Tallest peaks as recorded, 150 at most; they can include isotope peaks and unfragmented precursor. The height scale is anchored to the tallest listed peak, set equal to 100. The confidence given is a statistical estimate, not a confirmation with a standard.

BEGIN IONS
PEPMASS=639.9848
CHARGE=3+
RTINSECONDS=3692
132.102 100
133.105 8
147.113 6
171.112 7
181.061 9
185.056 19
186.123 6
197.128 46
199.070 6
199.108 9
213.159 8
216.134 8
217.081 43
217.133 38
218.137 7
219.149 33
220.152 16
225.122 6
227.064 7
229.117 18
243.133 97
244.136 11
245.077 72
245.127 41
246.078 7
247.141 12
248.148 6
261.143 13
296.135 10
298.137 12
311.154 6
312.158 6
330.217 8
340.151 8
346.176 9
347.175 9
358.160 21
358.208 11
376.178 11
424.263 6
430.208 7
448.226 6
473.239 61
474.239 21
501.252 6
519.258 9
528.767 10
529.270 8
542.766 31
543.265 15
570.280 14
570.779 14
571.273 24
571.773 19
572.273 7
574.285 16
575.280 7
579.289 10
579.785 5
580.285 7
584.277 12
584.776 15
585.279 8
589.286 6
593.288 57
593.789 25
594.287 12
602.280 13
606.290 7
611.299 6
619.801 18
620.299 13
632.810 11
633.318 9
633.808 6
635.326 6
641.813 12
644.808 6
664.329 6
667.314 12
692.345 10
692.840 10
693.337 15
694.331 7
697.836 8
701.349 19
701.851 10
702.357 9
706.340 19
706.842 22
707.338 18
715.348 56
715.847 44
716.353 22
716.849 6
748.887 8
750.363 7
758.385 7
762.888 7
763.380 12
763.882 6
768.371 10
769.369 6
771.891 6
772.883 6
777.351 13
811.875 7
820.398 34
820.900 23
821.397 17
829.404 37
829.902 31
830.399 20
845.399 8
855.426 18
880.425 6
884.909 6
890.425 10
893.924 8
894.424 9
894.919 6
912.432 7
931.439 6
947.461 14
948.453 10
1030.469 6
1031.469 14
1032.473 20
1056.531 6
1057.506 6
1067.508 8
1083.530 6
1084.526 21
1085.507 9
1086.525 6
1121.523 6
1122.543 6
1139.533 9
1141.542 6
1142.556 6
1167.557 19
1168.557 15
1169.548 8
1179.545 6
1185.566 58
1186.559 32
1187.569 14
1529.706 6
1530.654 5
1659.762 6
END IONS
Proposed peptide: KSMTASGNLGHTPFLDEL
How sure: firm, 99%
Elemental formula: C83H132N22O28S
Precursor error: +1.2 ppm
Bond coverage: 13 of 17
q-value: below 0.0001
Organism: Rattus norvegicus
Measured neutral mass: 1916.933 Da
Peaks accounted for: y1 (132.102), y2-H2O (243.133), int(DE) (245.077), int(PFLD) (473.239), b12 (1185.566), b12^2+ (593.288), b14^2+ (715.348), b14^2+ M+1 (715.847), int(DE-CO) (217.081), int(PF) (245.127), int(PF-CO) (217.133), b16^2+ (829.404), b16-H2O^2+ (820.398), b11^2+ (542.766), b16^2+ M+1 (829.902), b12^2+ M+1 (593.789), b16-H2O^2+ M+1 (820.900), b14^2+ M+2 (716.353), b14-H2O^2+ M+1 (706.842), b11 (1084.526), int(PFLD) M+1 (474.239), y3-H2O (358.160), b16^2+ M+2 (830.399), b14-H2O^2+ (706.340), b12-H2O (1167.557), y11-NH3^2+ (619.801), int(LD) (229.117), b14-H2O^2+ M+2 (707.338), b16-H2O^2+ M+2 (821.397), b12-H2O M+1 (1168.557), b11^2+ M+1 (543.265), b12-NH3^2+ (584.776), b10 (947.461), int(PFLDE) (602.280), b8 (777.351), y11-NH3^2+ M+1 (620.299), y2 (261.143), b12-H2O^2+ (584.277), b12^2+ M+2 (594.287), b13^2+ (641.813), b15-NH3^2+ (763.380), b13-H2O^2+ (632.810), y2-H2O M+1 (244.136), int(GHT) (296.135), b5 (519.258), int(TPF) (346.176), b17^2+ M+1 (894.424), b2-NH3 (199.108), b17^2+ (893.924), b2 (216.134), b12-NH3^2+ M+1 (585.279), y1 M+1 (133.105), b4-H2O (430.208), b6 (606.290), int(DE) M+1 (246.078), int(PF-CO) M+1 (218.137), int(DE-H2O) (227.064), b15-H2O^2+ (762.888), int(LG) (171.112), b5-H2O (501.252), b15-NH3^2+ M+1 (763.882), b14^2+ M+3 (716.849), b17^2+ M+2 (894.919), b15^2+ (771.891), b4 (448.226), a11 (1056.531)

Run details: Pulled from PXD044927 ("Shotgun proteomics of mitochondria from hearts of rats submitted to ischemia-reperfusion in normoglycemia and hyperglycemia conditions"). The sample material stems from Rattus norvegicus. Protease used: trypsin. MS/MS acquired on Q Exactive HF.